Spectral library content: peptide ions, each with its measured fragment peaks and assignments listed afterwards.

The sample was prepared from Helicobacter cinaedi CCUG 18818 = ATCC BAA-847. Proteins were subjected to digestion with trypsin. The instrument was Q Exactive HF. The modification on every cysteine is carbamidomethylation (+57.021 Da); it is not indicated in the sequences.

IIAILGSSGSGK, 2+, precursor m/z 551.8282
110.072[0.07]
120.081[0.13]
129.102[0.76] (y1-H2O)
130.087[0.12] (y1-NH3)
136.076[0.08]
147.113[0.19] (y1)
157.134[0.14] (internal IA-CO)
169.134[0.11]
173.129[0.05]
175.118[0.08]
185.129[0.11] (internal IA)
185.164[0.09]
197.128[0.08]
199.181[0.98] (a2)
200.139[0.06]
204.134[0.09] (y2)
227.175[0.62] (b2)
260.198[0.07]
291.165[0.09] (y3)
298.212[0.67] (b3)
348.189[0.14] (y4)
383.300[0.09] (a4)
411.297[0.09] (b4)
435.220[0.20] (y5)
468.247[0.06]
502.795[0.06]
522.252[0.15] (y6)
561.261[0.07] (y7-H2O)
579.273[0.75] (y7)
662.390[0.06]
674.345[0.07] (y8-H2O)
692.357[0.70] (y8)
761.466[0.07]
805.443[0.24] (y9)
806.392[0.13]
858.476[0.08] (y10-H2O)
876.481[1.00] (y10)
890.426[0.08]
905.451[0.05]
989.562[0.06] (y11)
Confidence in the match: very high

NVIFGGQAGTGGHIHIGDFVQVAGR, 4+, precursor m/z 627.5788
120.081[0.43] (immonium F)
127.087[0.09]
129.102[0.11]
141.102[0.16]
147.113[0.08]
169.097[0.14]
186.124[1.00] (a2)
205.097[0.09] (internal FG)
214.118[0.45] (b2)
218.150[0.08]
230.077[0.15]
233.165[0.17]
243.108[0.10] (internal GGQ)
244.166[0.08]
279.144[0.07]
301.114[0.21]
303.176[0.10] (y3)
304.024[0.12]
327.203[0.14] (b3)
343.161[0.09]
369.177[0.13]
402.246[0.10] (y4)
414.199[0.12]
444.319[0.09]
530.306[0.17] (y5)
728.466[0.53]
776.444[0.14] (y7)
781.912[0.10] (y15^2)
832.424[0.15]
841.552[0.27]
860.948[0.28] (y17^2)
896.468[0.22] (y18^2)
912.589[0.20]
948.487[0.41] (y9)
1017.512[0.18] (y21^2)
1026.637[0.08]
1061.572[0.24] (y10)
1141.653[0.27]
1198.631[0.30] (y11)
1311.719[0.10] (y12)
Confidence in the match: very high

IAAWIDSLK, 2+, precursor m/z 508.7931
120.081[0.77]
129.102[0.17] (y1-H2O)
130.087[0.13] (y1-NH3)
147.113[0.28] (y1)
157.134[0.95] (a2)
159.092[0.40] (immonium W)
185.128[1.00] (b2)
187.087[0.16]
191.118[0.56]
219.113[0.14]
230.128[0.17] (internal AW-CO)
249.123[0.07]
256.166[0.13] (b3)
258.121[0.36] (internal AW)
260.197[0.08] (y2)
272.176[0.12] (internal WI-CO)
276.156[0.08]
277.119[0.11]
298.140[0.10] (internal IDS-H2O)
300.171[0.07] (internal WI)
304.000[0.08]
316.150[0.16] (internal IDS)
329.161[0.15] (internal AAW)
347.229[0.45] (y3)
372.700[0.12] (y6-NH3^2)
415.196[0.11] (internal WID)
423.225[0.14]
444.245[0.07] (y4-H2O)
462.256[0.54] (y4)
486.234[0.07] (internal AWID)
502.232[0.07] (internal WIDS)
554.260[0.09]
555.262[0.13]
573.269[0.09]
575.340[0.64] (y5)
668.349[0.12]
761.418[0.47] (y6)
797.396[0.16]
832.456[0.88] (y7)
903.495[0.70] (y8)
Confidence in the match: very high

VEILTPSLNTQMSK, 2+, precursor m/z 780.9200
110.072[0.05]
120.081[0.05]
129.103[0.11] (y1-H2O)
136.076[0.06]
147.113[0.09] (y1)
173.129[0.05]
175.120[0.09]
183.114[0.06]
199.181[0.08] (internal IL-CO)
201.123[0.27] (a2)
213.739[0.08]
215.139[0.15] (internal LT)
227.176[0.12] (internal IL)
229.118[0.92] (b2)
230.117[0.07]
243.134[0.06] (internal EI)
303.203[0.06]
304.027[0.08]
328.223[0.07] (internal ILT)
330.167[0.09]
342.203[0.40] (b3)
439.254[0.06]
443.254[0.11]
493.245[0.07] (y4)
503.256[0.06] (y9^2)
507.294[0.08]
594.292[0.10] (y5)
641.324[0.07] (internal PSLNTQ)
708.336[0.12] (y6)
762.393[0.05]
763.392[0.12]
772.371[0.05]
821.418[0.08] (y7)
908.457[0.09] (y8)
987.495[0.05] (y9-H2O)
988.457[0.08]
1005.504[1.00] (y9)
1088.537[0.05] (y10-H2O)
1106.550[0.32] (y10)
1219.639[0.15] (y11)
Confidence in the match: very high

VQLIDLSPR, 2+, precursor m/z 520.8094
104.053[0.05]
110.071[0.03]
117.103[0.22]
120.081[0.11]
129.102[0.08]
130.087[0.04]
136.076[0.08]
147.113[0.07]
172.116[0.12]
175.119[0.06] (y1)
194.082[0.08]
197.129[0.04]
199.180[0.10] (internal LI-CO)
200.139[0.04] (a2)
201.123[0.03] (internal LS)
211.108[0.21] (b2-NH3)
214.154[0.04]
217.083[0.05]
217.137[0.25]
227.176[0.05] (internal LI)
228.134[0.62] (b2)
245.076[0.03]
255.145[0.13] (y2-NH3)
272.172[0.08] (y2)
304.013[0.04]
307.142[0.04]
341.218[0.12] (b3)
359.203[0.09] (y3)
435.198[0.09]
442.275[0.03]
462.269[0.10] (y8-H2O^2)
472.288[0.53] (y4)
587.315[0.41] (y5)
700.400[0.46] (y6)
794.439[0.06]
795.446[0.16]
813.483[1.00] (y7)
815.464[0.03]
924.514[0.15] (y8-NH3)
941.543[0.04] (y8)
Confidence in the match: very high

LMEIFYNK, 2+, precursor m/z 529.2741
104.053[0.06] (immonium M)
120.081[0.22] (immonium F)
124.112[0.07]
129.102[0.19] (y1-H2O)
136.076[0.14] (immonium Y)
147.113[0.08] (y1)
169.134[1.00]
197.128[0.07]
211.144[0.04]
213.681[0.05]
215.138[0.14] (internal EI-CO)
217.137[0.62] (a2)
225.122[0.04] (internal EI-H2O)
226.119[0.07]
233.094[0.04] (internal ME-CO)
233.166[0.06]
243.133[0.14] (internal EI)
244.129[0.09] (y2-NH3)
245.132[0.16] (b2)
261.091[0.17] (internal ME)
261.156[0.32] (y2)
278.114[0.04] (internal YN)
283.143[0.10] (internal FY-CO)
304.024[0.09]
311.140[0.08] (internal FY)
372.191[0.06] (internal EIF-H2O)
374.175[0.14] (b3)
390.203[0.10] (internal EIF)
424.220[0.28] (y3)
429.198[0.05]
554.263[0.04] (y4-NH3)
571.289[0.27] (y4)
684.373[0.16] (y5)
702.383[0.07]
746.292[0.04]
795.404[0.05] (y6-H2O)
796.396[0.04] (y6-NH3)
813.416[0.22] (y6)
815.457[0.03]
944.451[0.13] (y7)
Confidence in the match: very high